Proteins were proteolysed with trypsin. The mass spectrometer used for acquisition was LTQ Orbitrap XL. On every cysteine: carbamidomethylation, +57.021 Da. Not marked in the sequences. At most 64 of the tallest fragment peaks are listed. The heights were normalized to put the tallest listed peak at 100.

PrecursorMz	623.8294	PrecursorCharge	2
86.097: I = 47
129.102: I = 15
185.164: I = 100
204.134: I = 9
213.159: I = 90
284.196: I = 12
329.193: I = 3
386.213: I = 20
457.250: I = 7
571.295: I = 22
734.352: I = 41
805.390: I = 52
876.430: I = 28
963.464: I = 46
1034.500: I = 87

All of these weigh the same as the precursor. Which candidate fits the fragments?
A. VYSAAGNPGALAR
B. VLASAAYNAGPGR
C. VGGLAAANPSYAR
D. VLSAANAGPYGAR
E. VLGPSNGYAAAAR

The peptide is VLASAAYNAGPGR (B). The number of matched b and y ions is 0 for A, 11 for B, 0 for C, 4 for D and 2 for E.

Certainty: 99%
Identified fragments:
329.193 y3
386.213 y4
457.250 y5
571.295 y6
734.352 y7
805.390 y8
876.430 y9
963.464 y10
1034.500 y11
213.159 b2
284.196 b3
185.164 a2
86.097 imm. L/I